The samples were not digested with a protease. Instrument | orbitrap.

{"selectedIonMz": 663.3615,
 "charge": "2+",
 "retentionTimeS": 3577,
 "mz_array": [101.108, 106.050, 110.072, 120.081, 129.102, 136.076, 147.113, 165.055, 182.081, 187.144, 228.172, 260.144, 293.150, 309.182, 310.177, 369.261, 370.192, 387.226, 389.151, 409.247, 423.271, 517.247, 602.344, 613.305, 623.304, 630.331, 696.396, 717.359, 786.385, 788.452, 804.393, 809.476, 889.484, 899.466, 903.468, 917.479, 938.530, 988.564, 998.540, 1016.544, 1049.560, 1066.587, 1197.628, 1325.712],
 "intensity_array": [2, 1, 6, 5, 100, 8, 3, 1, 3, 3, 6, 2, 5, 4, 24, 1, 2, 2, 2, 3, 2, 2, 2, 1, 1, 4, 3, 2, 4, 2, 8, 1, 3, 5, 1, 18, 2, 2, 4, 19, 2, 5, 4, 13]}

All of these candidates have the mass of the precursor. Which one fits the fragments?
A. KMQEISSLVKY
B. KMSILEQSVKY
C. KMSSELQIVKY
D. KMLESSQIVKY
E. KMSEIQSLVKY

A, that is, KMQEISSLVKY.

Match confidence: secure
Assigned peaks: {"101.108": "a(1)", "136.076": "imm Y", "182.081": "y(1)", "228.172": "int VK", "260.144": "b(2)", "293.150": "y(2)-NH3", "310.177": "y(2)", "370.192": "b(3)-H2O", "387.226": "int SSLV", "389.151": "int MQE", "409.247": "y(3)", "517.247": "b(4)", "613.305": "b(5)-NH3", "630.331": "b(5)", "696.396": "y(6)", "717.359": "b(6)", "786.385": "b(7)-H2O", "804.393": "b(7)", "809.476": "y(7)", "889.484": "a(8)", "899.466": "b(8)-H2O", "917.479": "b(8)", "938.530": "y(8)", "998.540": "b(9)-H2O", "1016.544": "b(9)", "1049.560": "y(9)-NH3", "1066.587": "y(9)", "1197.628": "y(10)", "1325.712": "p"}